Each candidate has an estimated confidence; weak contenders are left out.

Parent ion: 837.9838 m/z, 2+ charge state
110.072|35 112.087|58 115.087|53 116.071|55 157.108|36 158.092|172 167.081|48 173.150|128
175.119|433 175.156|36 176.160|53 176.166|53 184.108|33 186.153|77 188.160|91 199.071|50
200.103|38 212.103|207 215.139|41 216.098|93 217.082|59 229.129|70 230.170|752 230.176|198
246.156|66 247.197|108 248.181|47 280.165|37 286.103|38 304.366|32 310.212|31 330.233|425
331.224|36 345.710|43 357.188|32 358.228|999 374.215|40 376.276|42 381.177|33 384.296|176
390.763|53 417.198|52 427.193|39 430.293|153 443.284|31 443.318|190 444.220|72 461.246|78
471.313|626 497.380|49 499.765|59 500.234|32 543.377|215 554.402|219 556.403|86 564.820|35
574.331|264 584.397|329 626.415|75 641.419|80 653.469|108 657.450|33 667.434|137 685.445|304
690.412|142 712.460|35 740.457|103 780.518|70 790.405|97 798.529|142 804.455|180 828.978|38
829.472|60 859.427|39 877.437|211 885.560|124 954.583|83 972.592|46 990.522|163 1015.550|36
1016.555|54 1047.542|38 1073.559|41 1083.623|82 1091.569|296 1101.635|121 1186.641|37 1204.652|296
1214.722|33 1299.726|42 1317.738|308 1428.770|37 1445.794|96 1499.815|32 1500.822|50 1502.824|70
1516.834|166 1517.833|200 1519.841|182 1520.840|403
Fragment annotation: 112.087: Imm-R-NH3; 157.108: y1-H2O; 158.092: y1-NH3; 175.119: y1; 199.071: int(SE-H2O); 200.103: int(QA); 215.139: int(LT); 216.098: int(SQ); 217.082: int(SE); 229.129: y2-NH3; 230.170: tag ion; 246.156: y2; 330.233: a1; 357.188: y3-NH3; 358.228: b1; 374.215: y3; 417.198: int(LSSE); 443.318: a2; 444.220: y4-NH3; 461.246: y4; 471.313: b2; 556.403: a3; 574.331: y5; 584.397: b3; 657.450: a4; 667.434: b4-H2O; 685.445: b4; 780.518: b5-H2O; 790.405: y7; 798.529: b5; 828.978: parent-H2O++; 829.472: parent-NH3++; 859.427: y8-H2O; 877.437: y8; 885.560: b6; 954.583: b7-H2O; 972.592: b7; 990.522: y9; 1073.559: y10-H2O; 1083.623: b8-H2O; 1091.569: y10; 1101.635: b8; 1186.641: y11-H2O; 1204.652: y11; 1214.722: b9; 1299.726: y12-H2O; 1317.738: y12
Peptide: (+229.16)-QLLTLSSELSQAR - 99%
Mods: a TMT 6/10/11-plex tag on the N-terminus
Formula: C69[13C]4H128N19[15N]O24
Theoretical neutral mass: 1673.9515 Da
Mass error: +0.9 ppm
Share of listed intensity explained: 63%
Measured neutral mass: 1673.953 Da
Order not shown by the fragments: none

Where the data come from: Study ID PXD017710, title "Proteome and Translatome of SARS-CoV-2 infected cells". Sample origin: Homo sapiens. Digestion: trypsin. The instrument was Q Exactive HF, and the fragmentation method was HCD.